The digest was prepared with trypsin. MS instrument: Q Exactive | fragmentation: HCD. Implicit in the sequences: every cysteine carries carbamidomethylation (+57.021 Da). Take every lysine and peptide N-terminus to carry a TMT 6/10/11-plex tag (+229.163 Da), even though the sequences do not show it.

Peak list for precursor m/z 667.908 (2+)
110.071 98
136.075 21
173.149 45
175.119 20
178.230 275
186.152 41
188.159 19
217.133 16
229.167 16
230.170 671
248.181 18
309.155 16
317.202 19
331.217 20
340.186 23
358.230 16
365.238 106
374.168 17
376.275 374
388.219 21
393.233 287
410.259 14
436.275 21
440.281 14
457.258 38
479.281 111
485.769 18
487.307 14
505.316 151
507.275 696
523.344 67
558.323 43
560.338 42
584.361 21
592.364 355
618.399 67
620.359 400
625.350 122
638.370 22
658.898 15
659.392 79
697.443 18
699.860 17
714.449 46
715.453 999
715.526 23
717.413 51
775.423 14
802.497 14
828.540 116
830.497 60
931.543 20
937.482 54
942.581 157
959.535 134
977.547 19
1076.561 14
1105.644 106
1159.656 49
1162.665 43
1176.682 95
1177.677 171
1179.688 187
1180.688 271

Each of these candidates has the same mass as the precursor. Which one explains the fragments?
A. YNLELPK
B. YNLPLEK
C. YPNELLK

Candidate B: YNLPLEK. The b and y ions that match come to 9 for A, 13 for B and 4 for C.

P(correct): 0.99
Labelled peaks: 376.275 -> y1; 505.316 -> y2; 618.399 -> y3; 715.453 -> y4; 358.230 -> y4++; 828.540 -> y5; 942.581 -> y6; 393.233 -> b1; 507.275 -> b2; 620.359 -> b3; 717.413 -> b4; 830.497 -> b5; 959.535 -> b6; 487.307 -> y2-H2O; 697.443 -> y4-H2O; 365.238 -> a1; 479.281 -> a2; 592.364 -> a3; 802.497 -> a5; 931.543 -> a6; 658.898 -> precursor-H2O++; 659.392 -> precursor-NH3++; 340.186 -> int(PLE); 136.075 -> imm Y; 230.170 -> whole tag